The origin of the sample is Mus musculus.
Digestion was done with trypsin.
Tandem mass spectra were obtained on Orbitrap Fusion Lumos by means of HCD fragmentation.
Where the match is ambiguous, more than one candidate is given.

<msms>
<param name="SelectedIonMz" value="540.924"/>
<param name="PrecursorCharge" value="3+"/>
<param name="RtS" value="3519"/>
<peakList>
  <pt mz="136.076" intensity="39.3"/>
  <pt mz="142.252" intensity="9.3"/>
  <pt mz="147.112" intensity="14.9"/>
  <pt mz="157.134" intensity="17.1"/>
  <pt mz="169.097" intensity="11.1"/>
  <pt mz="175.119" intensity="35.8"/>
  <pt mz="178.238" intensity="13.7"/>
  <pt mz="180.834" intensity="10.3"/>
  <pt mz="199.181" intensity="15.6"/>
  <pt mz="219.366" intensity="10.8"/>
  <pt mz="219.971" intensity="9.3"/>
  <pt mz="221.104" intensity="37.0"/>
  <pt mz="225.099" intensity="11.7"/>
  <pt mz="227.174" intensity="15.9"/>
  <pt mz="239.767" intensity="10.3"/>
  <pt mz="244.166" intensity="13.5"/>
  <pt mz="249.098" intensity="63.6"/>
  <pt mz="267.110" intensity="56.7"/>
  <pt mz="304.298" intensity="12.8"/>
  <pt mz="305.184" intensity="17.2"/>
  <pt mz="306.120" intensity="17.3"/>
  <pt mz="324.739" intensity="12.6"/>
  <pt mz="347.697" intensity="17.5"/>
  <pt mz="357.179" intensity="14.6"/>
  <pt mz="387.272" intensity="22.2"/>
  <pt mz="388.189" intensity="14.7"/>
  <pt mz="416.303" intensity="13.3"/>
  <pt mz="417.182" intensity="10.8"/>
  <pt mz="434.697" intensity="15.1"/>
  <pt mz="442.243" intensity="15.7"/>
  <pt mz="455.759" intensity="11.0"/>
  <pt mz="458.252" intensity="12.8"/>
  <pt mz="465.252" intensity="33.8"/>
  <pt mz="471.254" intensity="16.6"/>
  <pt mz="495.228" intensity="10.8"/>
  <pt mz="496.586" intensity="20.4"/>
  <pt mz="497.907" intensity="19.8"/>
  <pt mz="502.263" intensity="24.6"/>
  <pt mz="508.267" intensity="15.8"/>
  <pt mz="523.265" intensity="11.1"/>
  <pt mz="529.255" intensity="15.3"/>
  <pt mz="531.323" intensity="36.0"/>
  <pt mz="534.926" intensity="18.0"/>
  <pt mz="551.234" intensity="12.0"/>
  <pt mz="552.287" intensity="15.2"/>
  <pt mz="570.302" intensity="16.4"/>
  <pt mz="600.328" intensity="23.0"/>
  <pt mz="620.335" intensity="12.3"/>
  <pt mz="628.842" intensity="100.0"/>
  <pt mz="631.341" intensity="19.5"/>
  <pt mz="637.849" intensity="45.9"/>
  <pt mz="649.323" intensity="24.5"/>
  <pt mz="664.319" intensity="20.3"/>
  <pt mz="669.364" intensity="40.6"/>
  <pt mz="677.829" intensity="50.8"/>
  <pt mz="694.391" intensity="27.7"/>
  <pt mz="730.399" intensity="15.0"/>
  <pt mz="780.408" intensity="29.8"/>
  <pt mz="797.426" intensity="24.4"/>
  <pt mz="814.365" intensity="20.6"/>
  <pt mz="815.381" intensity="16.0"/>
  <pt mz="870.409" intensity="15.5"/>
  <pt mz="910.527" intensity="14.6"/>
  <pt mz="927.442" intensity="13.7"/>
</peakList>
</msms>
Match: EHGPFRS[Phospho]VEDLVR
Certainty: 99%
Calculated monoisotopic mass: 1619.7457 Da | Matched intensity: 37% | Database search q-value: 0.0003 | Protein's organism: Mus musculus | Precursor neutral mass: 1619.750 Da
Fragment assignments: y1 175.12 | b2-H2O 249.10 | b2 267.11 | b3-H2O 306.12 | y3 387.27 | int(GPFR) 458.25 | y12+++ 497.91 | parent-H3PO4+++ 508.27 | parent-H2O+++ 534.93 | b9-H2O++ 551.23 | y10-H3PO4++ 600.33 | y11-H3PO4++ 628.84 | y5 631.34 | y10++ 649.32 | y11++ 677.83 | y6 730.40